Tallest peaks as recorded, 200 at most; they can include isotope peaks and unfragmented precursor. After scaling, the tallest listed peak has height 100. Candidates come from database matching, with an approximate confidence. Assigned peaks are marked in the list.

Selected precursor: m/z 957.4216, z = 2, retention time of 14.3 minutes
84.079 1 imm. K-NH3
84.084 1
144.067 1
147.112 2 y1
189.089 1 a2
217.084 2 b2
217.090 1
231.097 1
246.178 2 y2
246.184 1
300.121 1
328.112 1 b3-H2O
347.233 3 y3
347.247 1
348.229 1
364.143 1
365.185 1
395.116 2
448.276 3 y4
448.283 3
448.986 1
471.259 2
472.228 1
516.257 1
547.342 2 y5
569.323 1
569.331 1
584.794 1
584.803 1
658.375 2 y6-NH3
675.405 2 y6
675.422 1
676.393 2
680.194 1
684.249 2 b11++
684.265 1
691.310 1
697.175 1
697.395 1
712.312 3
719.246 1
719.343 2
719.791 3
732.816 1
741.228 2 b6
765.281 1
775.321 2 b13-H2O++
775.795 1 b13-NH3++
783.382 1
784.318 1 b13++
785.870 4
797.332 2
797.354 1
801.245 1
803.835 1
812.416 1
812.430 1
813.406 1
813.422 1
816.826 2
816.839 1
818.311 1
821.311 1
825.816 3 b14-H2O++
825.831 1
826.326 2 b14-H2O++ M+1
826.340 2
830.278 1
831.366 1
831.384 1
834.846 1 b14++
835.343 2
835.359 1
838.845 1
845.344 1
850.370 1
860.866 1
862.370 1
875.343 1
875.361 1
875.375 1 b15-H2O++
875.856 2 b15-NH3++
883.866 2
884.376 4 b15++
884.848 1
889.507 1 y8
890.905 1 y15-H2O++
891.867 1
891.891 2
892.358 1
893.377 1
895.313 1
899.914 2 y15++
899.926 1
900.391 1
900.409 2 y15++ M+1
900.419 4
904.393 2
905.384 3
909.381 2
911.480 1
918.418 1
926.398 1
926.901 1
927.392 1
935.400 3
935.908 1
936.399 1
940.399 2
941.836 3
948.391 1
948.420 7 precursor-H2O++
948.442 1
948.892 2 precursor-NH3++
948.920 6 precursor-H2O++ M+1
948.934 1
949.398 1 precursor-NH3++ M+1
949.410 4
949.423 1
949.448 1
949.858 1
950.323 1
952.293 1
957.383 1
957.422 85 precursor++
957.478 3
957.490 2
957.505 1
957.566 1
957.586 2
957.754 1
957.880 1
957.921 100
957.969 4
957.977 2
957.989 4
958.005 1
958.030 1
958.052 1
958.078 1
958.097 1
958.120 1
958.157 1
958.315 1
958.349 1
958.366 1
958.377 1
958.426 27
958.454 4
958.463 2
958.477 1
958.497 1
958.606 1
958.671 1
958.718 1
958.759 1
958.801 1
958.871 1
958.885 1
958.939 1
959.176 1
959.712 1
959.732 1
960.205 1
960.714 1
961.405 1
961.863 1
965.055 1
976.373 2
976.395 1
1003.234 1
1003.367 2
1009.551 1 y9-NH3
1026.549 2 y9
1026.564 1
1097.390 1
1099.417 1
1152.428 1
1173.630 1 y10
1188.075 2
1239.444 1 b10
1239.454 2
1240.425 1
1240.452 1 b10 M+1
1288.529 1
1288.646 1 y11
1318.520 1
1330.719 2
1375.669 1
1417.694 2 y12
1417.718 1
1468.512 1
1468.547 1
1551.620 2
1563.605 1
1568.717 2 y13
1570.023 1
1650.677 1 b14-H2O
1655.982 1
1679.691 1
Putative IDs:
#1 DTEEEDFHVDQVTTVK plus a sodium ion in place of a proton (+21.982 Da), site not determined	high
Source protein: Alpha-1-antitrypsin (SERPINA1, P01009)
Species: Homo sapiens

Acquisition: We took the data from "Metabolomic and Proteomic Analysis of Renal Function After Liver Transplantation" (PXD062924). Origin (species): Homo sapiens. The sample: run type: pooled QC; method: iterative MS/MS, 8 µl injection, HSA/immunoglobulin depleted. Protein digestion was performed with trypsin. Fragmentation: CID.